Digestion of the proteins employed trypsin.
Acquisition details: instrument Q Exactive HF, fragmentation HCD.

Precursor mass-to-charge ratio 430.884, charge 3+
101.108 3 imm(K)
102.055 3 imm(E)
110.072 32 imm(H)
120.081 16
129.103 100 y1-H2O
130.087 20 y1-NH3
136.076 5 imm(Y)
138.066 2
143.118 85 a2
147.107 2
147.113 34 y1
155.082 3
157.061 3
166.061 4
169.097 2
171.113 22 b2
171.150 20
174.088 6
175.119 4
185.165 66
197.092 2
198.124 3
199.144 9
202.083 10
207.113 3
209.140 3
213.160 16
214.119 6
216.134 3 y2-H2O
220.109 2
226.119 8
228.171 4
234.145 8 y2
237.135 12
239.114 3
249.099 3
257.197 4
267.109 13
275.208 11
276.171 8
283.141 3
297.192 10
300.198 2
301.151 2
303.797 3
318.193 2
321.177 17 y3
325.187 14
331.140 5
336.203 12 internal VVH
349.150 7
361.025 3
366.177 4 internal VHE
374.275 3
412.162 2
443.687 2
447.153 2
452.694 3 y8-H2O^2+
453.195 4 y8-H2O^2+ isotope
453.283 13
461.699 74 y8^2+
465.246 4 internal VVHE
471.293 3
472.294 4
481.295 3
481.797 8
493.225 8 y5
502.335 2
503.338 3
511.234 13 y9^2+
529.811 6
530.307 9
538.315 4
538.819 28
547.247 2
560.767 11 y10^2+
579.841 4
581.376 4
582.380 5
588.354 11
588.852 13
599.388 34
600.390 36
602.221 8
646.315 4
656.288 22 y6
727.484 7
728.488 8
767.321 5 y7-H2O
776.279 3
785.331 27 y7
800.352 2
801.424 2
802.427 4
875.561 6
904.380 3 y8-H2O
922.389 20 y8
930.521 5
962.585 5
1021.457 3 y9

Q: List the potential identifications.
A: AVVVHEYGDSSK 99%
Likely interfering peptide: IVNSFKPGAVKK (3+, m/z 429.93): b2 213.160, y2 275.208, y3 374.275, y5 502.335, y6 599.388, y7 727.484